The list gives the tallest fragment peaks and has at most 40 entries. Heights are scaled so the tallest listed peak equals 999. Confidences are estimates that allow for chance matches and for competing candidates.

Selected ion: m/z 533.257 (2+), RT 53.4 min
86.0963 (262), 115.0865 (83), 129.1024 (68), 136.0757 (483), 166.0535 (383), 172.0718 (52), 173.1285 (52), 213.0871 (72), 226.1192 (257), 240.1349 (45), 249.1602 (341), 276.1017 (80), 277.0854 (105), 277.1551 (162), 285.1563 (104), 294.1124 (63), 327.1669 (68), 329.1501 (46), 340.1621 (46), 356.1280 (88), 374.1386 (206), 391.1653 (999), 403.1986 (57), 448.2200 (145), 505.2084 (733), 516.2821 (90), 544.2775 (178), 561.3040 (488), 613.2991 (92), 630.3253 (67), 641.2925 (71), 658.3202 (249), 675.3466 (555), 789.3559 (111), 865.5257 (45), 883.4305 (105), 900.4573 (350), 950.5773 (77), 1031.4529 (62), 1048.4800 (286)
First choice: YLGNINPQM(ox)
Confidence: confident, 99%
Modifications: oxidation on M9 | Chemical formula: C46H72N12O15S | Monoisotopic mass: 1064.4961 Da | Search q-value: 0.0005 | Source protein: U2 snRNP-associated SURP motif-containing protein (U2SURP, O15042) | Protein's organism: Homo sapiens | Precursor neutral mass: 1064.499 Da | Order taken from the database: Y1-L2, G3-N4
Fragment annotation: 166.0535 = y(1); 294.1124 = y(2); 391.1653 = y(3); 505.2084 = y(4); 789.3559 = y(7); 277.1551 = b(2); 448.2200 = b(4); 561.3040 = b(5); 675.3466 = b(6); 900.4573 = b(8); 276.1017 = y(2)-H2O; 277.0854 = y(2)-NH3; 327.1669 = y(3)-CH4SO; 374.1386 = y(3)-NH3; 544.2775 = b(5)-NH3; 658.3202 = b(6)-NH3; 883.4305 = b(8)-NH3; 249.1602 = a(2); 172.0718 = int GN; 226.1192 = int PQ; 285.1563 = int LGN; 340.1621 = int NPQ; 86.0963 = imm L/I; 136.0757 = imm Y

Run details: The origin of the sample is Homo sapiens. Sample details: run type: fraction series; strain: SK-N-MC expressing HLA-A*02:01; material: cells; health: Ewing sarcoma; treatment: untreated; extract: HLA class I peptides (bb7.2 immunoprecipitation); fraction: 9. Sample preparation did not include digestion with a protease. Analysis was carried out on Orbitrap Fusion.